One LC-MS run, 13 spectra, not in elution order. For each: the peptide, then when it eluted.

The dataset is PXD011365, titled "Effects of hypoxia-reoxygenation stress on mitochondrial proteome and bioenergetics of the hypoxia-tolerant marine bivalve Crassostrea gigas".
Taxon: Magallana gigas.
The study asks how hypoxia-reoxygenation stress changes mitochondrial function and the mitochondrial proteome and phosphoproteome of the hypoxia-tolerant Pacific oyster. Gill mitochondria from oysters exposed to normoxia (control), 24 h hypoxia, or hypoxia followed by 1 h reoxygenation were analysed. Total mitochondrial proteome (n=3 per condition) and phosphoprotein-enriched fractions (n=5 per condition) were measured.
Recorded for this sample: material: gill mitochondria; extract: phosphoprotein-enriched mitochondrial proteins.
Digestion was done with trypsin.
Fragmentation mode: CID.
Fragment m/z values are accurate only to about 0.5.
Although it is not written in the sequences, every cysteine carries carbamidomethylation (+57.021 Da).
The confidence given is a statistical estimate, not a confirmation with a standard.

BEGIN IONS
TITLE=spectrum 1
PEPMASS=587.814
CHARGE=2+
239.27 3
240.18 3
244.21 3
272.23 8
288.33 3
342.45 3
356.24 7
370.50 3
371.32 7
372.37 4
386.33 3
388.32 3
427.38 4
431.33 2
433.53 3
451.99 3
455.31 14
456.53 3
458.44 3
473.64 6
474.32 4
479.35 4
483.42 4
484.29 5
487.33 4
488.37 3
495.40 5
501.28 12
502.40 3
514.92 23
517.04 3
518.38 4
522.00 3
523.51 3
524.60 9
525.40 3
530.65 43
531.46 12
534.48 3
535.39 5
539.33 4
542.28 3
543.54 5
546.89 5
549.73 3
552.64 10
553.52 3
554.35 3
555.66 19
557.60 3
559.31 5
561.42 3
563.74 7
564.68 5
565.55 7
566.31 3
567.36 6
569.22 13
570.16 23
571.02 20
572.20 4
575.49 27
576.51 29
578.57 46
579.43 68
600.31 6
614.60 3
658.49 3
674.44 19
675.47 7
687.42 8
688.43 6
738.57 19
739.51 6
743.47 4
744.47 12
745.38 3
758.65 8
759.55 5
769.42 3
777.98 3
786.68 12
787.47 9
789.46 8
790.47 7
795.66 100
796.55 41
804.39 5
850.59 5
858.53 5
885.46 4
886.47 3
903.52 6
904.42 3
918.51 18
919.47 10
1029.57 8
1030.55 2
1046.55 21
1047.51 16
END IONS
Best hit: KQEDVGFVPR, probability 99%
Assignments:
b2-H2O: 239.27
y2: 272.23
y3: 371.32
b4-NH3: 484.29
b4: 501.28
b4 isotope: 502.40
y9-H2O^2: 514.92
y4: 518.38
y5: 575.49
prec-H2O^2: 578.57
b5: 600.31
y6: 674.44
y6 isotope: 675.47
y7: 789.46
b7: 804.39
b8-H2O: 885.46
b8: 903.52
b8 isotope: 904.42
y8: 918.51
y8 isotope: 919.47
y9-NH3: 1029.57
y9-NH3 isotope: 1030.55
y9: 1046.55
y9 isotope: 1047.51
Elution time: 39.6 minutes

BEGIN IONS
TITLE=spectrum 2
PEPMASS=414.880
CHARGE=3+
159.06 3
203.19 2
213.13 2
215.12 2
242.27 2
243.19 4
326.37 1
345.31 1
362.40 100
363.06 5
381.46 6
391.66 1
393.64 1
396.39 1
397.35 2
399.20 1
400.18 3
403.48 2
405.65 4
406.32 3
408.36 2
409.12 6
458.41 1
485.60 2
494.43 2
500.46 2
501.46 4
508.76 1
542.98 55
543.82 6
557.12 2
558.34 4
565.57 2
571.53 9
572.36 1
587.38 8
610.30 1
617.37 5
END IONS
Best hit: TGPFKPNYYR, probability 90%
Assignments:
y8^3: 362.40
y7^2: 494.43
y3: 501.46
y8^2: 542.98
y9^2: 571.53
Elution time: 39.6 minutes

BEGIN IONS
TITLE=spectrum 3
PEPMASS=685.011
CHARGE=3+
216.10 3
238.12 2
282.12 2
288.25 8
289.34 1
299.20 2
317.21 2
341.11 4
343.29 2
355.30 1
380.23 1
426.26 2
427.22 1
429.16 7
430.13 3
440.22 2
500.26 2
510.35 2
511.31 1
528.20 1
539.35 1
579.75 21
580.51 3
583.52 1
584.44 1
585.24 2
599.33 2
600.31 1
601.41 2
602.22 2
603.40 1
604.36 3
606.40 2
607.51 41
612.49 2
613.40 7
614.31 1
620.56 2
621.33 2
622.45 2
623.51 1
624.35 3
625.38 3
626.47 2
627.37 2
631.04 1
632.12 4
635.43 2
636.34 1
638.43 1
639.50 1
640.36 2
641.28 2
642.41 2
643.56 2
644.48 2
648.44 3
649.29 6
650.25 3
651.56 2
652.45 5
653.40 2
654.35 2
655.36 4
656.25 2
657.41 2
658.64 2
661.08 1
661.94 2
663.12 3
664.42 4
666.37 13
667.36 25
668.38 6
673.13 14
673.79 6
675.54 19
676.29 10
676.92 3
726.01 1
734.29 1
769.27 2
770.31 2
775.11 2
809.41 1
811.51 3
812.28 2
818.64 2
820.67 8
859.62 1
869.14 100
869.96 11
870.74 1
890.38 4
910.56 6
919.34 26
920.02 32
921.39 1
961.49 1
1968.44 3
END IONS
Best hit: SQTPPSQSPKPAQDSVPSSK, probability 98%
Assignments:
b3: 317.21
y17^3: 579.75
y6: 604.36
y18-H2O^3 or b18^3: 607.51
y18^3: 613.40
y13-H2O^2: 655.36
y13^2: 664.42
b13^2: 667.36
y16-H2O^2: 811.51
y16^2: 820.67
y17^2: 869.14
y18^2: 919.34
Elution time: 23.4 minutes

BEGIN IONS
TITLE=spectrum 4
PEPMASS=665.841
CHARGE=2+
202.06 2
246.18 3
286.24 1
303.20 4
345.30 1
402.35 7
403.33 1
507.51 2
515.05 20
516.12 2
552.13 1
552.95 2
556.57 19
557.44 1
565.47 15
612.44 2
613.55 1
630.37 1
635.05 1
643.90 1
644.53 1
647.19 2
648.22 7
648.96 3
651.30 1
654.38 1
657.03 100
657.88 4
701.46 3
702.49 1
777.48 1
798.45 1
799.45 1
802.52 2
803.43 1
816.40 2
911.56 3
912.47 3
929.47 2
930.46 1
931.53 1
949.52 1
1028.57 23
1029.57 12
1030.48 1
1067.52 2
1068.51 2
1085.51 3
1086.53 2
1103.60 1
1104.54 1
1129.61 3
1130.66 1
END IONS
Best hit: SNTPETWLGVAR, probability 99%
Assignments:
y2: 246.18
b3: 303.20
y3: 345.30
y4: 402.35
y4 isotope: 403.33
y9^2: 515.05
y10-H2O^2: 556.57
y10^2: 565.47
prec-H2O^2: 657.03
y6: 701.46
y6 isotope: 702.49
y7: 802.52
y7 isotope: 803.43
b7: 816.40
b8-H2O: 911.56
b8-NH3: 912.47
b8: 929.47
b8 isotope: 930.46
y9: 1028.57
y9 isotope: 1029.57
b10-NH3: 1068.51
b10: 1085.51
b10 isotope: 1086.53
y10: 1129.61
y10 isotope: 1130.66
Elution time: 87.2 minutes

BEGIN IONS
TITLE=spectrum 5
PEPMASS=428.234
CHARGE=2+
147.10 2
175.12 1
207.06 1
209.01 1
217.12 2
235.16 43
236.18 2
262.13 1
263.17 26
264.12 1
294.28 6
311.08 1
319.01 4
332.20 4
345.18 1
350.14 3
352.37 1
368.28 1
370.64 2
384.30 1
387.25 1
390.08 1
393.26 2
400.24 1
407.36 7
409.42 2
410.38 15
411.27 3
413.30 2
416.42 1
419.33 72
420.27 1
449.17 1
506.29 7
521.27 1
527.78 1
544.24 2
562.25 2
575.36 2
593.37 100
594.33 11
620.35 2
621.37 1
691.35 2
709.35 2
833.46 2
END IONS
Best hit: DFSVIFK, probability 99%
Assignments:
a2: 235.16
b2: 263.17
y2: 294.28
b3-H2O: 332.20
b3: 350.14
y6^2: 370.64
y3: 407.36
prec-H2O^2: 419.33
y4: 506.29
b5-H2O: 544.24
b5: 562.25
y5: 593.37
y5 isotope: 594.33
Elution time: 109.6 minutes

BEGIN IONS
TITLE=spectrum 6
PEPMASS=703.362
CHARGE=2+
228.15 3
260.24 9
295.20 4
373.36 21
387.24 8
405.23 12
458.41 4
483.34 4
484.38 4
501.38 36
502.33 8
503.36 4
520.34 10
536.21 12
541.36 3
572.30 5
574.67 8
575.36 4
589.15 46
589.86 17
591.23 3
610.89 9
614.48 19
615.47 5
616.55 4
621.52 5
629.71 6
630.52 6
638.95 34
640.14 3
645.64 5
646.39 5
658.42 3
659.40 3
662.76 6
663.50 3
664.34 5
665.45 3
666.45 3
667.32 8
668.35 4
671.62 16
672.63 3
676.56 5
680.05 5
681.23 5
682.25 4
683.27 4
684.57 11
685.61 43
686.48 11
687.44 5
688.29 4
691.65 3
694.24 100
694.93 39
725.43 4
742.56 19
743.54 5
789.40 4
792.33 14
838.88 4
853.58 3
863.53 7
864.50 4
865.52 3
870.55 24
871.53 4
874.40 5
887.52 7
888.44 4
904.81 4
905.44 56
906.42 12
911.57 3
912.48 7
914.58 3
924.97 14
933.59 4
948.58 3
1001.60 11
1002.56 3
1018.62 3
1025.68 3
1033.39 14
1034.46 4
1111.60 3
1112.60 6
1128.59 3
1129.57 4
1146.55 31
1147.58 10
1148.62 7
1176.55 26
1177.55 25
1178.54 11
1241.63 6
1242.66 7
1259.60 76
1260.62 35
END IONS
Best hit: (+42.01)-SQM(+15.99)MQQLQLLK, probability 98%
Assignments:
y2: 260.24
y3: 373.36
b3-H2O: 387.24
b3: 405.23
y4-H2O: 483.34
y4-NH3: 484.38
y4: 501.38
y4 isotope: 502.33
b4: 536.21
y5: 614.48
y5 isotope: 615.47
y10^2: 638.95
b5: 664.34
b5 isotope: 665.45
prec-H2O^2: 694.24
y6: 742.56
y6 isotope: 743.54
b6: 792.33
y7-NH3: 853.58
y7: 870.55
y7 isotope: 871.53
b7: 905.44
b7 isotope: 906.42
y8: 1001.60
y8 isotope: 1002.56
b8: 1033.39
b8 isotope: 1034.46
b9-H2O: 1128.59
b9-NH3: 1129.57
b9: 1146.55
b9 isotope: 1147.58
b10-H2O: 1241.63
b10-NH3: 1242.66
b10: 1259.60
b10 isotope: 1260.62
Elution time: 104.0 minutes

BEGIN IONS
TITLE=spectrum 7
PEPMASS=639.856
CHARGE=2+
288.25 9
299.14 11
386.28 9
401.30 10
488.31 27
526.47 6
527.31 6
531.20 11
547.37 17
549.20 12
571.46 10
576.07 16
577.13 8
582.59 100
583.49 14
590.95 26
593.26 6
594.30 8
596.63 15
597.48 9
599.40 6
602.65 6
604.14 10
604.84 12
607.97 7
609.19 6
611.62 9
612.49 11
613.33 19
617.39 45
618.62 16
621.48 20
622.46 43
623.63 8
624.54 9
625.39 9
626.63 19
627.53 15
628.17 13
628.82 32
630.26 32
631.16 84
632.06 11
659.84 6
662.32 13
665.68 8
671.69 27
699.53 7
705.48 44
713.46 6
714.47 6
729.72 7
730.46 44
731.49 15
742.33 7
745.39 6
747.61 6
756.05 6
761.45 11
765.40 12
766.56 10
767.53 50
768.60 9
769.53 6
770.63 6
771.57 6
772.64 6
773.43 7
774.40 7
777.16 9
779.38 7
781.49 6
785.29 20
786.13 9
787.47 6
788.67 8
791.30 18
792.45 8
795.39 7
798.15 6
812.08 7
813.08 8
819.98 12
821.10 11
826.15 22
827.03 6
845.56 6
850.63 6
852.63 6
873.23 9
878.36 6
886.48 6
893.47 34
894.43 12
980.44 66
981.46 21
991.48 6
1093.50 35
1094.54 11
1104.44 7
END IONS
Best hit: GQLSYLESILR, probability 99%
Assignments:
y2: 288.25
b3: 299.14
b4: 386.28
y3: 401.30
y4: 488.31
b5-H2O: 531.20
y9^2: 547.37
b5: 549.20
y5-H2O: 599.40
y5: 617.39
prec-H2O^2: 631.16
b6: 662.32
y6-NH3: 713.46
y6: 730.46
y6 isotope: 731.49
b7-H2O: 773.43
b7-NH3: 774.40
b7: 791.30
b7 isotope: 792.45
b8: 878.36
y7: 893.47
y7 isotope: 894.43
y8: 980.44
y8 isotope: 981.46
b9: 991.48
y9: 1093.50
y9 isotope: 1094.54
b10: 1104.44
Elution time: 151.2 minutes

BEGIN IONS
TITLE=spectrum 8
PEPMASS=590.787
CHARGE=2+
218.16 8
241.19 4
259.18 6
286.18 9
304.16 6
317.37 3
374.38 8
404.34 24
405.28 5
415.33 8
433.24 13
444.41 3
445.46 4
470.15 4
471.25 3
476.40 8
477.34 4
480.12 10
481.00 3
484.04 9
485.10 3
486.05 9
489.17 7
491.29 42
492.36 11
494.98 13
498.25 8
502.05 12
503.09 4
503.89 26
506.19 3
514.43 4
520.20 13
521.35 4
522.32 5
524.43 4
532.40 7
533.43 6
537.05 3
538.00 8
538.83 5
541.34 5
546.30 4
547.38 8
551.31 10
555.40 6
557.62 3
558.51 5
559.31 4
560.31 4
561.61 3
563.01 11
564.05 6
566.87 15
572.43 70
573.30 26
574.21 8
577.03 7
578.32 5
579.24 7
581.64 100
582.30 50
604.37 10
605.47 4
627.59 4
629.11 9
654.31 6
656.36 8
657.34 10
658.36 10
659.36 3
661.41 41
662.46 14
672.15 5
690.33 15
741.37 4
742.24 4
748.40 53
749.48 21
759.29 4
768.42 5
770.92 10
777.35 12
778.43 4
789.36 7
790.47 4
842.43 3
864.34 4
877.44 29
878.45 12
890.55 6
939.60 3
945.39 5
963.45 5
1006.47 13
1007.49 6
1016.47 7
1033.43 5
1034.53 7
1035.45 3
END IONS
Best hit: SSEESGLSSVAK, probability 99%
Assignments:
y2: 218.16
b3-H2O: 286.18
b3: 304.16
y3: 317.37
y4: 404.34
b4: 433.24
y5: 491.29
y5 isotope: 492.36
y10^2: 503.89
b5: 520.20
b5 isotope: 521.35
y11^2: 547.38
prec-H2O^2: 581.64
y6: 604.37
y6 isotope: 605.47
y7: 661.41
y7 isotope: 662.46
b7: 690.33
y8: 748.40
y8 isotope: 749.48
b8-H2O: 759.29
b8: 777.35
b8 isotope: 778.43
b9: 864.34
y9: 877.44
y9 isotope: 878.45
b10-H2O: 945.39
b10: 963.45
y10: 1006.47
y10 isotope: 1007.49
b11-H2O: 1016.47
b11: 1034.53
b11 isotope: 1035.45
Elution time: 32.3 minutes

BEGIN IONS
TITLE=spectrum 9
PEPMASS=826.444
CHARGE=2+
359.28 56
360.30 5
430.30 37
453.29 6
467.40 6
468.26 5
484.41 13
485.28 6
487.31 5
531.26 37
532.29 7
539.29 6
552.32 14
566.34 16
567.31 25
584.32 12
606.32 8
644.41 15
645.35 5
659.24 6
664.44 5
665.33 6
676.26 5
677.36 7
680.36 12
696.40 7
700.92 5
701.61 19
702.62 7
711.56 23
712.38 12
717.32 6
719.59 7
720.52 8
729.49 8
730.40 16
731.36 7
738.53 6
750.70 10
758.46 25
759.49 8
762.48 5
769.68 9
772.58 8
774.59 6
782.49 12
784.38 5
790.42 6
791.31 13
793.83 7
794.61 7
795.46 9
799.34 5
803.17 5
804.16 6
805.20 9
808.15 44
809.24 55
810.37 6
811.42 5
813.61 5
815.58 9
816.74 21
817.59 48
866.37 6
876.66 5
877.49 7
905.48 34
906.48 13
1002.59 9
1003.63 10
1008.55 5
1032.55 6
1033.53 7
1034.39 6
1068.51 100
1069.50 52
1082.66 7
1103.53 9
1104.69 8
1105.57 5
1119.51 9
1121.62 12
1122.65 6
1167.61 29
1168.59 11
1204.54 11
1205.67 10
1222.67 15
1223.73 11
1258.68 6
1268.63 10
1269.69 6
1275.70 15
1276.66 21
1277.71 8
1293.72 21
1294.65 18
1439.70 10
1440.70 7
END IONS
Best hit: IVGNTVYFNITAPSR, probability 99%
Assignments:
y3: 359.28
y3 isotope: 360.30
y4: 430.30
y8^2: 453.29
b5-H2O: 467.40
b5: 485.28
y5: 531.26
y5 isotope: 532.29
b6-H2O: 566.34
b6-NH3: 567.31
b6 or y10^2: 584.32
y6: 644.41
y6 isotope: 645.35
y13-H2O^2: 711.56
y13^2: 720.52
b7-H2O: 729.49
b7-NH3: 730.40
b7-NH3 isotope: 731.36
y7: 758.46
y7 isotope: 759.49
prec-H2O^2: 817.59
b8-NH3: 877.49
y8: 905.48
y8 isotope: 906.48
b9: 1008.55
y9: 1068.51
y9 isotope: 1069.50
b10-H2O: 1103.53
b10: 1121.62
b10 isotope: 1122.65
y10: 1167.61
y10 isotope: 1168.59
b11: 1222.67
b11 isotope: 1223.73
y11: 1268.63
y11 isotope: 1269.69
b12-H2O: 1275.70
b12-NH3: 1276.66
b12-NH3 isotope: 1277.71
b12: 1293.72
b12 isotope: 1294.65
y13: 1439.70
y13 isotope: 1440.70
Elution time: 97.8 minutes

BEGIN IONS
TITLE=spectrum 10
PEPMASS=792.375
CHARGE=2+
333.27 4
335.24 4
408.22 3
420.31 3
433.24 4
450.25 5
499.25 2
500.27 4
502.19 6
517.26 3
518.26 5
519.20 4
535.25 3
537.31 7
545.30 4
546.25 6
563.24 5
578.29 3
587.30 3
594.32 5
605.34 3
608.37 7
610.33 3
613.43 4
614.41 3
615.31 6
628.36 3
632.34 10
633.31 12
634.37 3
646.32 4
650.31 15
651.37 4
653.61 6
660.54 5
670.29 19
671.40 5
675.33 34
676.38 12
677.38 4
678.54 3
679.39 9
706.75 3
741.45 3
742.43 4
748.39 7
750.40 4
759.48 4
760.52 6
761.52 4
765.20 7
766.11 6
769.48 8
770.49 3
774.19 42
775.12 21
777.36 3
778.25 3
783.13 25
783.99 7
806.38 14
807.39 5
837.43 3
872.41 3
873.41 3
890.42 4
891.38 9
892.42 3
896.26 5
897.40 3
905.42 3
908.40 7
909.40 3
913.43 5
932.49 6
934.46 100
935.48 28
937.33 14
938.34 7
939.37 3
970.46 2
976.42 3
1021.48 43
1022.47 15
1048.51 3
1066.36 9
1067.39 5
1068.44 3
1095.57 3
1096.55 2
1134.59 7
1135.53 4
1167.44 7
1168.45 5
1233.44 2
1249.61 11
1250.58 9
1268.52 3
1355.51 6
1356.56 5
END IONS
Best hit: NGYDLSPSAAANFTR, probability 99%
Assignments:
b3: 335.24
b4: 450.25
a5: 535.25
y4: 537.31
b5-H2O: 545.30
b5-NH3: 546.25
b5: 563.24
y5: 608.37
b6-H2O: 632.34
b6-NH3: 633.31
b6-NH3 isotope: 634.37
b6: 650.31
b6 isotope: 651.37
y6: 679.39
y7: 750.40
prec-H2O^2: 783.13
a8: 806.38
y8: 837.43
b9: 905.42
y9: 934.46
y9 isotope: 935.48
b10: 976.42
y10: 1021.48
y10 isotope: 1022.47
y11: 1134.59
y11 isotope: 1135.53
y12: 1249.61
y12 isotope: 1250.58
Elution time: 85.1 minutes

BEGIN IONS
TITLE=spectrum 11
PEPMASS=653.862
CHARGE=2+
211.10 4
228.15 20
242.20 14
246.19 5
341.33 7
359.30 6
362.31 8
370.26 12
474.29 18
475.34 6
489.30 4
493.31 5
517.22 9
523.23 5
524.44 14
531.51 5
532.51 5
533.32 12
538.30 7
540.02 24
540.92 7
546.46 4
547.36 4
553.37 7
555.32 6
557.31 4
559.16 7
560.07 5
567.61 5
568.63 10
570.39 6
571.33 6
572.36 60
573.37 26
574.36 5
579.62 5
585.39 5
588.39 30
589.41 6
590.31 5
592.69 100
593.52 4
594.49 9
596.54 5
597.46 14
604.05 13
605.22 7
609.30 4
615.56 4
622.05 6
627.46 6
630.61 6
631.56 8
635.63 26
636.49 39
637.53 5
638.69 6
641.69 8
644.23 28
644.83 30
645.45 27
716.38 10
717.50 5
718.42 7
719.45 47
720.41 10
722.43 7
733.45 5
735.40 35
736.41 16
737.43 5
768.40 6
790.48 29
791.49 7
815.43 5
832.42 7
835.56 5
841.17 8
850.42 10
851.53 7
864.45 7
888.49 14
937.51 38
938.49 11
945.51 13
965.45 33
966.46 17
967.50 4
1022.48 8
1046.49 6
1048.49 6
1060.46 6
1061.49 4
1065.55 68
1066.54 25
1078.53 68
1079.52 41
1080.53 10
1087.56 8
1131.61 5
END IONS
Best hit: IQQFAFPITNK, probability 99%
Assignments:
b2: 242.20
y3: 362.31
b3: 370.26
y4: 475.34
a4: 489.30
b4: 517.22
y9-H2O^2: 524.44
y9^2: 533.32
y5-NH3: 555.32
b5-H2O: 570.39
b5-NH3: 571.33
y5: 572.36
y5 isotope: 573.37
b5: 588.39
b5 isotope: 589.41
y10^2: 597.46
prec-H2O^2: 644.83
b6-NH3: 718.42
y6: 719.45
y6 isotope: 720.41
b6: 735.40
b6 isotope: 736.41
y7: 790.48
y7 isotope: 791.49
b7-NH3: 815.43
b7: 832.42
y8: 937.51
y8 isotope: 938.49
b8: 945.51
b9: 1046.49
y9: 1065.55
y9 isotope: 1066.54
Elution time: 91.9 minutes

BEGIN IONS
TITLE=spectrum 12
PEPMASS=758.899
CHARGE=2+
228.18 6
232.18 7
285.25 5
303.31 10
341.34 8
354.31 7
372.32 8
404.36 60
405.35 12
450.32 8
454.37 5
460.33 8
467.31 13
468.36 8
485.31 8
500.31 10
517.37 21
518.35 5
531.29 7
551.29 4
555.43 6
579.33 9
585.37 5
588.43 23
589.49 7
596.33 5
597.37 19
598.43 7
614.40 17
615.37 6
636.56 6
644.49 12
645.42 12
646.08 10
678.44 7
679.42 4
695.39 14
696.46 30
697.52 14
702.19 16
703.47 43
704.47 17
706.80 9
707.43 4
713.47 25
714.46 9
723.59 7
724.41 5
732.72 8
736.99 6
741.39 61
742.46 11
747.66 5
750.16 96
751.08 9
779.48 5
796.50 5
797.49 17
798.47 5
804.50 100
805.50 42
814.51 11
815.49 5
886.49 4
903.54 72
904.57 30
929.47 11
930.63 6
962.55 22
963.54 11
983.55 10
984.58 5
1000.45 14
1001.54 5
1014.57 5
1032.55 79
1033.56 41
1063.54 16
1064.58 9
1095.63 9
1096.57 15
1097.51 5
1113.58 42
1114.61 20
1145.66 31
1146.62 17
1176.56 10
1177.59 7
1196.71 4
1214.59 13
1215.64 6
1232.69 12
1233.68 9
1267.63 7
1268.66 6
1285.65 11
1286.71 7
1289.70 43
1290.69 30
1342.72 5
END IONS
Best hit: NLGSLEVTDAITAGR, probability 99%
Assignments:
b2: 228.18
y2: 232.18
y3: 303.31
b4-H2O: 354.31
b4: 372.32
y4: 404.36
y4 isotope: 405.35
b5-H2O: 467.31
b5: 485.31
y5-NH3: 500.31
y5: 517.37
y5 isotope: 518.35
y6: 588.43
y6 isotope: 589.49
b6-H2O: 596.33
b6-NH3: 597.37
b6-NH3 isotope: 598.43
b6: 614.40
b6 isotope: 615.37
y13^2: 645.42
b7-H2O: 695.39
b7-NH3: 696.46
b7-NH3 isotope: 697.52
y14^2: 702.19
y7: 703.47
y7 isotope: 704.47
b7: 713.47
b7 isotope: 714.46
prec-H2O^2: 750.16
b8-H2O: 796.50
b8-NH3: 797.49
b8-NH3 isotope: 798.47
y8: 804.50
y8 isotope: 805.50
b8: 814.51
b8 isotope: 815.49
y9-NH3: 886.49
y9: 903.54
y9 isotope: 904.57
b9: 929.47
b9 isotope: 930.63
b10-NH3: 983.55
b10-NH3 isotope: 984.58
b10: 1000.45
b10 isotope: 1001.54
y10-H2O: 1014.57
y10: 1032.55
y10 isotope: 1033.56
b11-H2O: 1095.63
b11-NH3: 1096.57
b11-NH3 isotope: 1097.51
b11: 1113.58
b11 isotope: 1114.61
y11: 1145.66
y11 isotope: 1146.62
b12-H2O: 1196.71
b12: 1214.59
y12: 1232.69
y12 isotope: 1233.68
b13-H2O: 1267.63
b13: 1285.65
b13 isotope: 1286.71
y13: 1289.70
y13 isotope: 1290.69
b14: 1342.72
Elution time: 98.3 minutes

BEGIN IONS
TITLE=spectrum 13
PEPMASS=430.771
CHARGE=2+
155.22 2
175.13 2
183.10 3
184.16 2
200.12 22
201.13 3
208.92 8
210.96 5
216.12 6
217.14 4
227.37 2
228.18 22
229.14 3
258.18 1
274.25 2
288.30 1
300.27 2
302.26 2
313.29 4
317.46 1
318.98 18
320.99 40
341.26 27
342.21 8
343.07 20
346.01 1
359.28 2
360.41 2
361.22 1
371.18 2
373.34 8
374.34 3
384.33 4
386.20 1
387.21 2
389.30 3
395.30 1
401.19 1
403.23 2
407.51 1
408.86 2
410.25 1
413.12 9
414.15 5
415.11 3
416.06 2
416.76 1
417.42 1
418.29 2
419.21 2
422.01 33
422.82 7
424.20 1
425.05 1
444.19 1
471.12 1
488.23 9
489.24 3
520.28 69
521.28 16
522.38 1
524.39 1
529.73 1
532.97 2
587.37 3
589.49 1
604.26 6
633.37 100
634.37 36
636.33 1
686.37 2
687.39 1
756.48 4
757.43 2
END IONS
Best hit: NLLFVVR, probability 98%
Assignments:
a2: 200.12
b2: 228.18
a3: 313.29
b3: 341.26
y3: 373.34
prec-H2O^2: 422.01
b4: 488.23
b4 isotope: 489.24
y4: 520.28
y4 isotope: 521.28
b5: 587.37
y5: 633.37
y5 isotope: 634.37
Elution time: 91.4 minutes